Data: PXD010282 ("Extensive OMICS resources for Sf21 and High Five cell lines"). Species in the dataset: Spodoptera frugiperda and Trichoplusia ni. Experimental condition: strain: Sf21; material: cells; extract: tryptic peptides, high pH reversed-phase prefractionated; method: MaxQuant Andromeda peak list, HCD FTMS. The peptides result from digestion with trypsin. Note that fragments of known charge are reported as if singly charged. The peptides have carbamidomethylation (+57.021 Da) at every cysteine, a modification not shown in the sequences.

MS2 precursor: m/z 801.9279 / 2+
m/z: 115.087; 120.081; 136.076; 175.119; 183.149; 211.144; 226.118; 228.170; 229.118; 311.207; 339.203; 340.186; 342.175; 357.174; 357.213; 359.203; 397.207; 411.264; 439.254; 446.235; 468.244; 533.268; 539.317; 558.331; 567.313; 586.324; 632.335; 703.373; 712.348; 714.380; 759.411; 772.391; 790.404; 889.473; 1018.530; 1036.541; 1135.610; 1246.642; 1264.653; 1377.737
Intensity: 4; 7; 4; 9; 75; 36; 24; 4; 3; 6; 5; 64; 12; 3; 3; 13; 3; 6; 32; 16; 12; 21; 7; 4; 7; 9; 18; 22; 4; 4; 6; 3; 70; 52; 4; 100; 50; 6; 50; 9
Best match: GAPIEVFVSAVSSPSR (confident, 99%)
Mods: none; Precursor error: -0.0 ppm; Bonds covered: 12 of 15; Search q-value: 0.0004
Peaks accounted for: 1036.541 y10; 183.149 int. PI-CO; 790.404 y8; 340.186 int. PIE; 889.473 y9; 1135.610 y11; 1264.653 y12; 211.144 int. PI; 439.254 int. PIEV; 226.118 b3; 703.373 y7; 533.268 y5; 632.335 y6; 446.235 y4; 359.203 y3; 342.175 y3-NH3; 468.244 b5; 1377.737 y13; 586.324 int. PIEVF; 175.119 y1; 567.313 b6; 539.317 a6; 120.081 immonium F; 311.207 a4; 1246.642 y12-H2O; 339.203 b4; 1018.530 y10-H2O; 714.380 b7; 357.213 int. VSAV; 772.391 y8-H2O; 229.118 int. EV